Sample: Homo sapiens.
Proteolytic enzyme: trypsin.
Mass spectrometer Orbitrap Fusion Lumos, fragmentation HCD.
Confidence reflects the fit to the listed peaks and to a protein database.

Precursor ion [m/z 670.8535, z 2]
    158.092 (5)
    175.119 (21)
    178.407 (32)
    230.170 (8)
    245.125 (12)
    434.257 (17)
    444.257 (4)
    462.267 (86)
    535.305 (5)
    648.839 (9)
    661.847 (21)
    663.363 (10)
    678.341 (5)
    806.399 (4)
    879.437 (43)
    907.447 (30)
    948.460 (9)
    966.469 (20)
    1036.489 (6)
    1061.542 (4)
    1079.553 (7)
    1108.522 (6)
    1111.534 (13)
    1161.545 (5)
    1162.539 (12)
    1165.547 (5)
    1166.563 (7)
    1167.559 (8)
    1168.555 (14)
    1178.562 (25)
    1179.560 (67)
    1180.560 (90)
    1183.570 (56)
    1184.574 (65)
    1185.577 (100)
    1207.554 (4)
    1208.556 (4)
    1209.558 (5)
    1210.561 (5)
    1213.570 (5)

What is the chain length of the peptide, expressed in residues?
9 residues long.

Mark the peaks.
158.092: y1-17; 175.119: y1; 245.125: y2-17; 434.257: b1; 444.257: y4-18; 462.267: y4; 535.305: b2; 661.847: prec-18(2+); 663.363: b3; 678.341: y6; 806.399: y7; 879.437: b5; 907.447: y8; 948.460: b6-18; 966.469: b6; 1061.542: b7-18; 1079.553: b7

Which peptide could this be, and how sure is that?
1) [TMTpro]-ETQTDSISR (99%)

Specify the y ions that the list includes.
y1, y4, y6, y7 and y8.

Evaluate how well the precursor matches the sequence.
Referenced to the computed m/z of 670.8525, the error is +1.5 ppm.

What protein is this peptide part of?
Protein phosphatase 1 regulatory subunit 12A (PPP1R12A, O14974), residues 881 to 889.